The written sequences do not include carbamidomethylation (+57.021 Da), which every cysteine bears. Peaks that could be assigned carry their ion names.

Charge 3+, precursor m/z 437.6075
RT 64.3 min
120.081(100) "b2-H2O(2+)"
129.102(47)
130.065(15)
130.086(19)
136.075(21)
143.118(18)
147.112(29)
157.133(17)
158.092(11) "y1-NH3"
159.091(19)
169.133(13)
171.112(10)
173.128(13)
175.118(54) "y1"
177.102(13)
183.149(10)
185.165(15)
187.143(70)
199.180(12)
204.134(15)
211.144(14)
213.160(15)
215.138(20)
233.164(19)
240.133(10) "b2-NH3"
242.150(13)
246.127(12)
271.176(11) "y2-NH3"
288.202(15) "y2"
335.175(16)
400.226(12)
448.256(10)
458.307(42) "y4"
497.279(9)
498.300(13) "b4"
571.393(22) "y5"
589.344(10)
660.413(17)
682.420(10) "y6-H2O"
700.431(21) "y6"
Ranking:
#1 KQQLIELGLLR, probability 0.99
Modified residues: none
Formula: C59H107N17O16
Mass error: -5.7 ppm
Share of listed intensity explained: 37%
Bond coverage: 6 of 10
Source protein: Centrosomal protein of 112 kDa (Cep112, Q5PR68)
Precursor neutral mass: 1309.801 Da
Order not fixed by the main ion series: K1-L4, G8-L9

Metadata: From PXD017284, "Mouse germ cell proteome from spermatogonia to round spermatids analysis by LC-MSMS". The sample was prepared from Mus musculus. The sample: material: male germ cells; fraction: fraction 5. The protease used was trypsin. The peptide ions were fragmented by HCD; the mass spectrometer was Q Exactive HF.